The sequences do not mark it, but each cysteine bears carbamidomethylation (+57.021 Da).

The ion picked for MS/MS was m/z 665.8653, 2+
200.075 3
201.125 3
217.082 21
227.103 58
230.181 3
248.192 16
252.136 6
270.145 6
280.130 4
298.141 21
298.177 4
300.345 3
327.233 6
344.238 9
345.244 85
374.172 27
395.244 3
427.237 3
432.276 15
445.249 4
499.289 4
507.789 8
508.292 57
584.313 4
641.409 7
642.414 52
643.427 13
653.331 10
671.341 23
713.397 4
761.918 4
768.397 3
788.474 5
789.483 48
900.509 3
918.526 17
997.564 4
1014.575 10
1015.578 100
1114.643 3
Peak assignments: 248.192 is y2 +PK[+4.0251] | 345.244 is y3 +P | 432.276 is y4 +S | 642.414 is y6 +PL | 789.483 is y7 +F | 395.244 is y7^2+ | 918.526 is y8 +E | 1015.578 is y9 +P | 508.292 is y9^2+ | 1114.643 is y10 +V | 217.082 is b2 +ES | 230.181 is y2-H2O | 327.233 is y3-H2O | 900.509 is y8-H2O | 997.564 is y9-H2O | 499.289 is y9-H2O^2+ | 298.141 is b3-H2O | 201.125 is internal LS | 227.103 is internal PE | 298.177 is internal PLS | 374.172 is internal PEF | 445.249 is internal FPLS | 584.313 is internal PEFPL | 671.341 is internal PEFPLS
Best candidate: ESVPEFPLSPPK[+4.0251]
Match probability: 99%
Modified residues: a SILAC label on K12
Chemical formula: C62H91[2H]4N13O19
Monoisotopic mass: 1329.7118 Da
Error: +3.2 ppm
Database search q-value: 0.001
Protein: Stathmin (STMN1, P16949)
Protein's organism: Homo sapiens
Order not shown by the fragments: E1-S2, P7-L8, P11-K12

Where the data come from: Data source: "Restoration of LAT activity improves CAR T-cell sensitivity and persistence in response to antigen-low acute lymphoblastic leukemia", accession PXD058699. Derived from Homo sapiens. Experimental condition: strain: Jurkat (CD22BBz CAR clone) co-incubated with NALM6; material: cells; time: 15 min co-incubation; extract: phosphopeptides (TiO2 and Fe-NTA enrichment); fraction: high pH fraction 11. Cleavage enzyme: trypsin. Spectra were recorded on Q Exactive HF-X using HCD fragmentation.